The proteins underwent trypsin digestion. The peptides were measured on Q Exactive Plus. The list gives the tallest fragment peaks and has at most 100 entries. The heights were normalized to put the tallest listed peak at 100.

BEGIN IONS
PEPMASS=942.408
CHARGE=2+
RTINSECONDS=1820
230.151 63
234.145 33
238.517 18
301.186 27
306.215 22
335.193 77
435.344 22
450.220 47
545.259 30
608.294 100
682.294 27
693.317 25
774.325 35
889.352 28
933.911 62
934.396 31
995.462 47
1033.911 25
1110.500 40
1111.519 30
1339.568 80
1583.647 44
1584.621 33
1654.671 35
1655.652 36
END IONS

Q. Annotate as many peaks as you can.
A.
| m/z | ion |
|---|---|
| 608.294 | y6 |
| 1339.568 | y14 |
| 335.193 | y3 |
| 230.151 | b2 |
| 933.911 | p-NH3^2 |
| 450.220 | y4 |
| 995.462 | y10 |
| 1583.647 | y16 |
| 1110.500 | y11 |
| 774.325 | b8 |
| 1654.671 | y17 |
| 234.145 | y2 |
| 545.259 | b5 |
| 889.352 | b9 |
| 301.186 | b3 |
| 682.294 | b14^2 |

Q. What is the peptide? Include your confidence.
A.
- TKADEGGDDSSNVSADTSK | 0.99

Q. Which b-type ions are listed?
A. b2, b3, b5, b8, b9 and b14.

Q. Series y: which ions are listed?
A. y2, y3, y4, y6, y10, y11, y14, y16 and y17.

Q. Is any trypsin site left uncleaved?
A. 1 found, after K2.

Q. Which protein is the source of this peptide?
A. Clustered mitochondria protein (FMT, F4J5S1), residues 700 to 718 (other genes whose proteins hold it: 5).